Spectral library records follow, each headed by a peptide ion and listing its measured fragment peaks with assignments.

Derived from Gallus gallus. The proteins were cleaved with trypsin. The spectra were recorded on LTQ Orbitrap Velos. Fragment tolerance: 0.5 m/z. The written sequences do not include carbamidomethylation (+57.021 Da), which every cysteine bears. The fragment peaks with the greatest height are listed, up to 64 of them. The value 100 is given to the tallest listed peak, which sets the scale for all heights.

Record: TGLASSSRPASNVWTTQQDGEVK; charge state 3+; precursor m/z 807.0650
-----
492.09 | 15
565.72 | 21 (b12++)
596.50 | 22 (y10++)
605.78 | 14
614.83 | 71 (b13++)
615.59 | 34
617.92 | 15
629.19 | 15
639.39 | 21
665.36 | 15
674.95 | 14
683.20 | 15
693.99 | 32
695.03 | 18
699.20 | 15 (b14-H2O++)
708.14 | 79 (b14++)
709.19 | 24
738.86 | 30
741.13 | 36
742.39 | 24
746.27 | 23
747.54 | 19
749.25 | 36
749.98 | 14
757.90 | 22
758.85 | 38 (b15++)
760.68 | 37 (b8+)
763.39 | 19
830.69 | 33 (y15++)
837.86 | 51
864.92 | 28
879.70 | 26
882.77 | 21
897.41 | 24
904.45 | 41 (y8+)
905.49 | 33
937.36 | 31 (b18++)
947.48 | 46
952.63 | 33
968.64 | 33
994.66 | 24 (b19++)
995.89 | 56 (y18++)
996.51 | 16
1005.62 | 74 (y9+)
1006.32 | 31
1007.43 | 23
1009.02 | 21
1030.23 | 15 (y19-H2O++)
1039.20 | 100 (y19++)
1039.98 | 24
1057.02 | 25
1074.94 | 74 (y20++)
1087.70 | 38 (b21++)
1088.45 | 16
1097.30 | 27
1128.54 | 15
1131.15 | 18 (y21++)
1137.53 | 41 (b22++)
1138.43 | 38
1174.82 | 17
1191.70 | 50 (y10+)
1193.58 | 15
1228.67 | 23 (b13+)
1414.18 | 17
-----
Match confidence: almost certain